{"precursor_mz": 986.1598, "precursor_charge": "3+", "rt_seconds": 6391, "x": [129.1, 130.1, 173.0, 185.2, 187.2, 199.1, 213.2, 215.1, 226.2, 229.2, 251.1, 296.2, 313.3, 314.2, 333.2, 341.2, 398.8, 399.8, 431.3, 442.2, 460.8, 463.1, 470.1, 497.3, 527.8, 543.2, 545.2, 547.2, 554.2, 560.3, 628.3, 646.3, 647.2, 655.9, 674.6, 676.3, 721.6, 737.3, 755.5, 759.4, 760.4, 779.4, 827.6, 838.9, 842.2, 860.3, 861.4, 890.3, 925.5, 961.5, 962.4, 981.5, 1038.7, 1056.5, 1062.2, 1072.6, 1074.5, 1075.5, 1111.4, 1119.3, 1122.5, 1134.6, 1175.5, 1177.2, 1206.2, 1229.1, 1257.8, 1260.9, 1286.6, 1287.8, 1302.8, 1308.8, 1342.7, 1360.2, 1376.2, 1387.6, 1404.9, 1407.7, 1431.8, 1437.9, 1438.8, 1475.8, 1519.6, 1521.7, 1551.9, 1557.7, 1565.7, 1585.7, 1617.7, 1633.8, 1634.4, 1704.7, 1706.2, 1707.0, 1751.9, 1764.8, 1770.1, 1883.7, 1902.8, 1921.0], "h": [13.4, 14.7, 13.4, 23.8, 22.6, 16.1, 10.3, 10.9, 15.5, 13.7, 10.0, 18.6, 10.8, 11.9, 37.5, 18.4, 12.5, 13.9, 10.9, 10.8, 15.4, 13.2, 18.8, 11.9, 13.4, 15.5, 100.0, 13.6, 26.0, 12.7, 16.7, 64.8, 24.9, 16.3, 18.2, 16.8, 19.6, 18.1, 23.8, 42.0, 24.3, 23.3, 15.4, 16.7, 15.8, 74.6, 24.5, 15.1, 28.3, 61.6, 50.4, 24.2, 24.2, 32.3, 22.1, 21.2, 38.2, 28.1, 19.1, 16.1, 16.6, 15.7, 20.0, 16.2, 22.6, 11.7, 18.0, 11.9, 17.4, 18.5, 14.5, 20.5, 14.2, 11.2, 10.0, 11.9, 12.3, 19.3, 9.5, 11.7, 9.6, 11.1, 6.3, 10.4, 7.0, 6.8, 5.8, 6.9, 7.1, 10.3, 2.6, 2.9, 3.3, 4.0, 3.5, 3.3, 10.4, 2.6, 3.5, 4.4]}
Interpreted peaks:
ion	m/z
y3	333.2
y5	545.2
y6	646.3
y7	759.4
y8	860.3
y9	961.5
y10	1074.5
y12	1302.8
y14	1519.6
y15	1633.8
y16	1704.7
b9	925.5
b10	1038.7
b14	1437.9
b15	1551.9
y10-H2O	1056.5
y13-H2O	1387.6
b7-H2O	737.3
b11-NH3	1122.5
y6-H2O or a6	628.3
y6 M+1	647.2
y8 M+1	861.4
y10 M+1	1075.5
b14 M+1	1438.8
Leading candidate: SNPENNVGLITLANNCEVLTTLTPDTGR
Assignment confidence: confident, 99%
Modified residues: none
Mass error: -1.1 ppm
Share of listed intensity explained: 39%
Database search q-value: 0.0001
Order not fixed by the main ion series: S1-L9, T11-L12, E17-V18, P24-D25, T26-R28

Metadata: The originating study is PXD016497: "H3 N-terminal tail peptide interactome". Source organism: Xenopus laevis. Conditions of this sample: material: egg extract; extract: biotinylated H3.3 N-terminal tail peptide pull-down, streptavidin beads. Digestion enzyme: trypsin. Fragmentation was carried out by HCD, with Orbitrap Fusion as the instrument. Expect fragment mass errors of up to 0.5 m/z.